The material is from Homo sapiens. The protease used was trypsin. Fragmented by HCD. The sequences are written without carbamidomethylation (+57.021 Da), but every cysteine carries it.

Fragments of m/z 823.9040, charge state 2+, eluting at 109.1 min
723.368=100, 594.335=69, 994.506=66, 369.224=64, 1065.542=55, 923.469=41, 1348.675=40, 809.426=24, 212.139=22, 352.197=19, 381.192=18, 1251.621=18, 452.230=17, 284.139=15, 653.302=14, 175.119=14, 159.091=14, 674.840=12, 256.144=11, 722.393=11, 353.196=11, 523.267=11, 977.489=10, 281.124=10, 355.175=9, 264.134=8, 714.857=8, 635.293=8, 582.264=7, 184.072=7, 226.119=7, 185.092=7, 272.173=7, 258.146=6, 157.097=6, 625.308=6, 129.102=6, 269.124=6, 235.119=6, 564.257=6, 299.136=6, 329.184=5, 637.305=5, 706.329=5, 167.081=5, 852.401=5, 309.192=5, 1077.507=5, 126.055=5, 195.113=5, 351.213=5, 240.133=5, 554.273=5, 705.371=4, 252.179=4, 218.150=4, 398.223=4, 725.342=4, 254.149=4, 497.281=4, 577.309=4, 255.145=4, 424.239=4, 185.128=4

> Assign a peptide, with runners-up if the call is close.
1) GGSPPWAANSQPQPPR, 99%

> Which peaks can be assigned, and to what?
175.12,y1
272.17,y2
369.22,y3
497.28,y4
594.34,y5
722.39,y6
809.43,y7
923.47,y8
994.51,y9
1065.54,y10
1251.62,y11
1348.68,y12
674.84,y12^2+
723.37,y13^2+
299.14,b4
582.26,b6
653.30,b7
255.15,y2-NH3
351.21,y3-H2O
352.20,y3-NH3
577.31,y5-NH3
705.37,y6-NH3
977.49,y9-NH3
714.86,y13-NH3^2+
184.07,b3-H2O
281.12,b4-H2O
564.26,b6-H2O
635.29,b7-H2O
706.33,b8-H2O
554.27,a6
625.31,a7
157.10,internal-SP-CO
167.08,internal-SP-H2O
185.09,internal-SP
195.11,internal-PP
226.12,internal-QP
256.14,internal-PW-CO
284.14,internal-PW
355.18,internal-PWA
381.19,internal-PPW
452.23,internal-PPWA
523.27,internal-PPWAA
637.31,internal-PPWAAN
159.09,imm W

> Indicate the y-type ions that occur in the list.
y1, y2, y3, y4, y5, y6, y7, y8, y9, y10, y11, y12 and y13.

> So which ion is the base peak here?
That's y13^2+ at m/z 723.368, in other words the last 13 residues (PPWAANSQPQPPR), charge 2+.

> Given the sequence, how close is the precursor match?
Calculated m/z 823.9053 implies an error of -1.6 ppm.